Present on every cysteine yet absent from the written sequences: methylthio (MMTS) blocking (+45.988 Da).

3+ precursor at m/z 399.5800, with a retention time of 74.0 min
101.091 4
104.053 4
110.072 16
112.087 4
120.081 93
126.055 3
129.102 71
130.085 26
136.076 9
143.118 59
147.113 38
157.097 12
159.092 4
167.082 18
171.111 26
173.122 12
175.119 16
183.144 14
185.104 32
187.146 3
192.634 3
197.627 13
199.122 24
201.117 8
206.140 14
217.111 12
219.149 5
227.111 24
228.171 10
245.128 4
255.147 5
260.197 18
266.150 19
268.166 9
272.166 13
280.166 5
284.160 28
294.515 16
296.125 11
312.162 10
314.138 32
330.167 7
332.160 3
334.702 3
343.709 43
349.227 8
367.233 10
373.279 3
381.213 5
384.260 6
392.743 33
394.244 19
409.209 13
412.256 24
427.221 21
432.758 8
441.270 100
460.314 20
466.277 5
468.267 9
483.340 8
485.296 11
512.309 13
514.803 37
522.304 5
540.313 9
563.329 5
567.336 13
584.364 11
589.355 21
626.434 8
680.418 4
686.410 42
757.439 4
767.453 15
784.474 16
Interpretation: KVPSVPESLLK
Conf.: 99%
Formula: C55H97N13O16; Error: +0.5 ppm; Intensity explained: 37%; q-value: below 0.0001; Protein match: Large ribosomal subunit protein uL30 (RPL7, Q5ZJ56); Protein positions: 8-18; Organism: Gallus gallus; Observed mass: 1195.718 Da
Identified fragments: {"129.10": "y_1-H2O", "130.09": "y_1-NH3", "147.11": "y_1", "187.15": "y_3(2+)", "197.63": "b_4-H2O(2+)", "228.17": "b_2", "260.20": "y_2", "266.15": "internal-VPS-H2O", "284.16": "internal-VPS", "296.13": "internal-PES-H2O", "314.14": "internal-PES", "330.17": "internal-ESL", "334.70": "y_6-H2O(2+)", "343.71": "y_6(2+)", "373.28": "y_3", "381.21": "internal-PSVP", "384.26": "a_4", "394.24": "b_4-H2O", "412.26": "b_4", "427.22": "internal-PESL", "460.31": "y_4", "589.36": "y_5", "686.41": "y_6"}

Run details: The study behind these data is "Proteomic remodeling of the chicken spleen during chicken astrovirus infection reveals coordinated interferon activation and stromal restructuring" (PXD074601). The material is from Gallus gallus. Experimental condition: strain: specific-pathogen-free White Leghorn; material: spleen; time: 4 days post-infection. Digested with trypsin. Acquired on Q Exactive.